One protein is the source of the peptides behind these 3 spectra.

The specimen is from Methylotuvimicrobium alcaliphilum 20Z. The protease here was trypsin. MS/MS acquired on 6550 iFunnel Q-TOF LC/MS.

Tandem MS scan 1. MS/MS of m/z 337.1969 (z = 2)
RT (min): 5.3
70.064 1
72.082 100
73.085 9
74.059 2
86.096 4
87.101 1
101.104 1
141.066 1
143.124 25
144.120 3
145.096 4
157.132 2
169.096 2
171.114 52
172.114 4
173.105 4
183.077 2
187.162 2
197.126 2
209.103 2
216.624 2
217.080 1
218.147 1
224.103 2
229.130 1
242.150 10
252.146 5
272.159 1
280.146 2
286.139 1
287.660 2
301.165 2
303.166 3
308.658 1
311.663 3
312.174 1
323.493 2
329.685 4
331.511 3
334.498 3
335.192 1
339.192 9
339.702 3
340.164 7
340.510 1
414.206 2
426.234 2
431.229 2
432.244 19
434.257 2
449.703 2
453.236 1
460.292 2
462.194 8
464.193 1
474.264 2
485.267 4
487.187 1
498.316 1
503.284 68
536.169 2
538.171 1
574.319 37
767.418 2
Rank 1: VAAPSTK
Confidence: fairly high, 95%
Explained peaks: 70.064 = Imm-P, 72.082 = Imm-V, 73.085 = Imm-V M+1, 74.059 = Imm-T, 169.096 = internal AP, 171.114 = b2, 216.624 = y4²⁺, 242.150 = b3, 252.146 = y5²⁺, 286.139 = internal PST, 287.660 = y6²⁺, 335.192 = y3, 426.234 = b5, 432.244 = y4, 485.267 = y5-H2O, 503.284 = y5, 574.319 = y6

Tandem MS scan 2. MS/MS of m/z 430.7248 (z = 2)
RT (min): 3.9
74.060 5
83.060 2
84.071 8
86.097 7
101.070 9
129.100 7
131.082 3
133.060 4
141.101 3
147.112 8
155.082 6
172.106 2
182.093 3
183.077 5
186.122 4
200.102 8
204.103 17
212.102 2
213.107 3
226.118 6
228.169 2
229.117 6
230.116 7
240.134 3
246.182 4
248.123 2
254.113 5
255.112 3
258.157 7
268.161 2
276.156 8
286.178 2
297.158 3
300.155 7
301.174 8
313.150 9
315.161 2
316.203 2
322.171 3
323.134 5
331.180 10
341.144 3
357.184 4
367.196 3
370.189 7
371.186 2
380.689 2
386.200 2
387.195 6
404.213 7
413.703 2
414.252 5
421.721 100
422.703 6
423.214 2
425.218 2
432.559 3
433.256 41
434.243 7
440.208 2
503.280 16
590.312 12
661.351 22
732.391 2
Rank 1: QAASVQEK
Confidence: high, 99%
Explained peaks: 101.070 = a1, 129.100 = y1-H2O, 147.112 = y1, 172.106 = a2, 182.093 = b2-H2O, 183.077 = b2-NH3, 200.102 = b2, 254.113 = b3-NH3, 276.156 = y2, 322.171 = y6-H2O²⁺, 331.180 = y6²⁺, 341.144 = b4-NH3, 386.200 = y3-H2O, 404.213 = y3, 421.721 = parent-H2O²⁺, 440.208 = b5-NH3, 503.280 = y4, 590.312 = y5, 661.351 = y6, 732.391 = y7

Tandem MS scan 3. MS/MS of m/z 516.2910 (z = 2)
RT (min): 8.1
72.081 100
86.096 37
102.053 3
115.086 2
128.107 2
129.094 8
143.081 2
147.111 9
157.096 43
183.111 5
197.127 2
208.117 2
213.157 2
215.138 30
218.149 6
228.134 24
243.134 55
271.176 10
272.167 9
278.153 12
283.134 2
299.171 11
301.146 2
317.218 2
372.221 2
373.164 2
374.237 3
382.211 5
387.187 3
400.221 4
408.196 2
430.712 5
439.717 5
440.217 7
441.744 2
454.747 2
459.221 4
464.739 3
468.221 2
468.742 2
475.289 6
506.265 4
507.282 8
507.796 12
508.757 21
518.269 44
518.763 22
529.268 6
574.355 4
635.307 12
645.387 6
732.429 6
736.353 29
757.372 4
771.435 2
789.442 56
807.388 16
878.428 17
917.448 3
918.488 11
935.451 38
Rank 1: LEGSAVTGVAK
Confidence: high, 99%
Explained peaks: 72.081 = Imm-V, 86.096 = Imm-L/I, 147.111 = y1, 157.096 = internal GV, 215.138 = a2, 218.149 = y2, 228.134 = internal GVA, 243.134 = b2, 317.218 = y3, 374.237 = y4, 387.187 = b4, 440.217 = b5-H2O, 475.289 = y5, 507.282 = parent-H2O²⁺, 574.355 = y6, 645.387 = y7, 732.429 = y8, 771.435 = y9-H2O, 789.442 = y9, 918.488 = y10

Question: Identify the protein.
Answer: Transmembrane protein (MEALZ_3950, G4T0K2).

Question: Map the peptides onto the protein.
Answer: VAAPSTK (90-96), LEGSAVTGVAK (172-182), QAASVQEK (187-194).

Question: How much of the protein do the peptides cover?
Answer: Of 223 residues, they cover 26 (12%).